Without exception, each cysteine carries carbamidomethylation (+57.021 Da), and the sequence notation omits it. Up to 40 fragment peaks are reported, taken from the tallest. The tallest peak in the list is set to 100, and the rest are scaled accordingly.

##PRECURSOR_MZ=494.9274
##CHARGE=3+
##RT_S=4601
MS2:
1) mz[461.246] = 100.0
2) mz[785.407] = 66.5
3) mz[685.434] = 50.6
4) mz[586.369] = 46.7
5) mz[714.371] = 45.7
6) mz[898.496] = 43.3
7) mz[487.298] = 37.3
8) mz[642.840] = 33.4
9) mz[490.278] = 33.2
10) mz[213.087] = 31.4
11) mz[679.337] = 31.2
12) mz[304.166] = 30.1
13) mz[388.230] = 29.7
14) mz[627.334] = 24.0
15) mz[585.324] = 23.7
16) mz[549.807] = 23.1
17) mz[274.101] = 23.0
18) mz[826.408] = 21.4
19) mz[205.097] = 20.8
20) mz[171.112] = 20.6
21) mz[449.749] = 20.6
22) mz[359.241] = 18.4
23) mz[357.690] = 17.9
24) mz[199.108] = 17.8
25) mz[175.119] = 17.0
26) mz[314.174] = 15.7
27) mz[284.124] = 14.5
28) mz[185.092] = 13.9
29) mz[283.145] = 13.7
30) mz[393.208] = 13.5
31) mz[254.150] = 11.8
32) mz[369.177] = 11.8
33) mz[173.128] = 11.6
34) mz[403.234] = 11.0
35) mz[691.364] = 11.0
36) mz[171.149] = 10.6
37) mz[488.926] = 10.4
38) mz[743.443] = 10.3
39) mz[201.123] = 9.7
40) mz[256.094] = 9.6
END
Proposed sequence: TPDASLLASHMLAR
Confidence in the match: 0.99
PTMs: none | Molecular formula: C63H107N19O20S | Calculated monoisotopic mass: 1481.7660 Da | Intensity explained: 67% | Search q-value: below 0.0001 | Precursor neutral mass: 1481.760 Da | Residues whose order the peaks leave open: S5-L6, L12-A13
Marked peaks:
mz,ion
171.112,a(2)
173.128,int. SL-CO
175.119,y(1)
185.092,int. PD-CO
199.108,b(2)
201.123,int. SL
213.087,int. PD
256.094,int. DAS-H2O
274.101,int. DAS
284.124,int. PDA
314.174,y(5)(2+)
357.690,y(6)(2+)
359.241,y(3)
393.208,y(7)(2+)
449.749,y(8)(2+)
461.246,y(13)(3+)
488.926,p-H2O(3+)
490.278,y(4)
549.807,y(10)(2+)
585.324,y(11)(2+)
627.334,y(5)
642.840,y(12)(2+)
691.364,y(13)(2+)
714.371,y(6)
785.407,y(7)
898.496,y(8)
Likely also present: FGVVVVGVGR/2 at m/z 494.80, with b(2) 205.097, b(3) 304.166, y(4) 388.230, b(4) 403.234, y(5) 487.298, y(6) 586.369, y(7) 685.434

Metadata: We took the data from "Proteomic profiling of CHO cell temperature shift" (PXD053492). Organism of origin: Cricetulus griseus. Recorded for this sample: strain: CHO-K1 (monoclonal antibody producing); material: cells; medium: SFM-II; treatment: 37 °C (no shift). Proteolysis was carried out with trypsin. Measured on Orbitrap Eclipse (HCD).